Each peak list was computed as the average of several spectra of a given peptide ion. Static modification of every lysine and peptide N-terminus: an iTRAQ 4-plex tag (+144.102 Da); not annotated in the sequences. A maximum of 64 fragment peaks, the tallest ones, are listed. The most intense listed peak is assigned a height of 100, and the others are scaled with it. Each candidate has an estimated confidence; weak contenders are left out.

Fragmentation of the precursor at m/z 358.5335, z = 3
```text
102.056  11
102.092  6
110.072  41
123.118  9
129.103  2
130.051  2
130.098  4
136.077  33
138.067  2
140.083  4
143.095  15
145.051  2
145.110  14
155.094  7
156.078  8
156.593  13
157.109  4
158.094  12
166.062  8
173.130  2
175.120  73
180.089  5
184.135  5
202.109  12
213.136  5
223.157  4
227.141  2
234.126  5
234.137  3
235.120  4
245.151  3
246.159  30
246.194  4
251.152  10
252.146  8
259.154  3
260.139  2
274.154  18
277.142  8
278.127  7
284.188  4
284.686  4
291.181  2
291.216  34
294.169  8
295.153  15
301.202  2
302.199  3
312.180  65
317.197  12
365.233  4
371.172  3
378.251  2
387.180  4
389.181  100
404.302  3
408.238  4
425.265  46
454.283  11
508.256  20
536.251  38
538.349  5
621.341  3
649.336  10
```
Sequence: EDFLIHR, almost certain
PTMs: only the fixed ones; Molecular formula: C46[13C]3H76N13[15N]O13; Calculated monoisotopic mass: 1072.5787 Da; Explained intensity: 68%
Identified fragments:
175.12,y1 +R
312.18,y2 +H
156.59,y2^2
425.27,y3 +I
213.14,y3^2
538.35,y4 +L
274.15,b1 +E
389.18,b2 +D
536.25,b3 +F
649.34,b4 +L
157.11,y1-H2O
158.09,y1-NH3
294.17,y2-H2O
295.15,y2-NH3
408.24,y3-NH3
371.17,b2-H2O
246.16,a1
508.26,a3
621.34,a4
223.16,int IH-CO
251.15,int IH
102.06,imm E
110.07,imm H
145.11,whole tag

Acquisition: Material from Plasmodium falciparum was analysed. Fragmentation type: HCD.